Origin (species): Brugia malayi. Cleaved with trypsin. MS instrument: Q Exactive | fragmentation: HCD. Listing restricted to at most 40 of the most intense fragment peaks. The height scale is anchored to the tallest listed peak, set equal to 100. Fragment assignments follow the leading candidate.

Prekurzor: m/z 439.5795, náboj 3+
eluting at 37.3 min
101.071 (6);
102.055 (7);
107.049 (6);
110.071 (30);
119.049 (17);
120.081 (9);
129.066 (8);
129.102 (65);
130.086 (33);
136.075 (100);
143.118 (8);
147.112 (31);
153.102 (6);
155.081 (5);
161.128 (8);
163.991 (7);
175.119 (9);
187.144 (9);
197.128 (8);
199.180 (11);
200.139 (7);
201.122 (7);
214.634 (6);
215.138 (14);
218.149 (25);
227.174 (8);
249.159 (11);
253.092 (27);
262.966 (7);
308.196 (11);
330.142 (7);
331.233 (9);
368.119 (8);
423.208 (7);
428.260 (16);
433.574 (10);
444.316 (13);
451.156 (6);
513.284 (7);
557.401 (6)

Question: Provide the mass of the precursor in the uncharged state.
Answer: The neutral mass is 1315.717 Da, from (m/z − 1.00728) × 3.

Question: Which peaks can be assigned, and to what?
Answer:
136.08 imm. Y
129.10 y1-H2O+
130.09 y1-NH3+
147.11 y1+
110.07 imm. H
253.09 internal DH
218.15 y2+
215.14 internal TI
444.32 y4+
199.18 internal IL-CO
433.57 p-H2O+++
331.23 y3+
187.14 internal TI-CO
197.13 internal TI-H2O
368.12 internal DHD
227.17 internal IL
200.14 y2-H2O+
513.28 y9++
330.14 b5++
201.12 y2-NH3+
557.40 y5+

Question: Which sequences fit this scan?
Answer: YKDHDTILIAK
Match probability: 0.99